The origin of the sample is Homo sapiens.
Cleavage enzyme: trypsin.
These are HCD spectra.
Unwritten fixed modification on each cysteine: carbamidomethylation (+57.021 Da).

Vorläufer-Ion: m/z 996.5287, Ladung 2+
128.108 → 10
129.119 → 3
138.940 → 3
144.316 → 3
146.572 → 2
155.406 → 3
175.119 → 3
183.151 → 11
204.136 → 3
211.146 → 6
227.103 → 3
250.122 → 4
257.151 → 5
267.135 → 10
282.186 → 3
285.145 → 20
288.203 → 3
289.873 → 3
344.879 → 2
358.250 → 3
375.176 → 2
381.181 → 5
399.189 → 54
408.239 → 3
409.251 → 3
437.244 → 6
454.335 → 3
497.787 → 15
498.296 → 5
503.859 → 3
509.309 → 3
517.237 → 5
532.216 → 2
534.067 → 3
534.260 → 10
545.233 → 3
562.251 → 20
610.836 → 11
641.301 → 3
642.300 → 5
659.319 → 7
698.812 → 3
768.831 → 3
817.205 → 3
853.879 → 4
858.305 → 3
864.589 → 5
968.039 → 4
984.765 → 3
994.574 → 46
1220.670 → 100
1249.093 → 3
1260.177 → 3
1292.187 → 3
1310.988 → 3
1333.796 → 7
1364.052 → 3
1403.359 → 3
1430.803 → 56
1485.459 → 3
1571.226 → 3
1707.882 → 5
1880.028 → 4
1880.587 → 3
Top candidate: [Acetyl]-LENYPIPEPGPNEVLLR
Match confidence: very likely
Modified residues: acetylation on the N-terminus; Formula: C91H142N22O28; Monoisotopic mass: 1991.0364 Da; Precursor error: +3.2 ppm; Cleavages seen: 7 of 16; Protein match: Sorbitol dehydrogenase (SORD, Q00796); Protein positions: 22-38; Organism: Homo sapiens; Residues the ladder does not order: L1-E2, P5-I6, P7-E8, P9-L15
What each peak is: 1220.670 (y11), 1430.803 (y13), 399.189 (b3), 994.574 (y9), 285.145 (b2), 562.251 (b4), 497.787 (y9^2+), 610.836 (y11^2+), 183.151 (internal PI-CO), 534.260 (a4), 267.135 (b2-H2O), 128.108 (a1), 211.146 (internal PI), 257.151 (a2), 381.181 (b3-H2O), 288.203 (y2), 641.301 (b5-H2O), 227.103 (internal PE), 175.119 (y1)